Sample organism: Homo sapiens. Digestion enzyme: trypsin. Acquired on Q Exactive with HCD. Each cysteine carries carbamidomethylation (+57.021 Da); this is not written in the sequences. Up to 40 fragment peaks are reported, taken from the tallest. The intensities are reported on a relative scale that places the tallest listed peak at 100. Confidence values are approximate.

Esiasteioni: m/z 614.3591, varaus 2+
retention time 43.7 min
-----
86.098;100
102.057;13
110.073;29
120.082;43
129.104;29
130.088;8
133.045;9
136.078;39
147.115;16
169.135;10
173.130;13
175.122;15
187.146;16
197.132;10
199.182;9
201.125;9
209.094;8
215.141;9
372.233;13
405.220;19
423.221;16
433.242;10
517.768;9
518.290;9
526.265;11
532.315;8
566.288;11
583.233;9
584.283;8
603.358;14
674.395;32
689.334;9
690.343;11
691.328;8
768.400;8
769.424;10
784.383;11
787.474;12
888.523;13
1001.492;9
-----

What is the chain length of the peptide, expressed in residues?
13 residues long.

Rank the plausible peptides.
* EPLTLAAVGAASK (firm, 99%)

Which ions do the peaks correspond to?
imm(L/I) at 86.098, a1 at 102.057, y1-H2O at 129.104, y1-NH3 at 130.088, y1 at 147.115, b2-H2O at 209.094, b4-H2O at 423.221, y5 at 433.242, y6 at 532.315, y7 at 603.358, y8 at 674.395, y9 at 787.474, y10 at 888.523

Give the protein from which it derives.
Talin-1 (TLN1, Q9Y490), residues 1739 to 1751.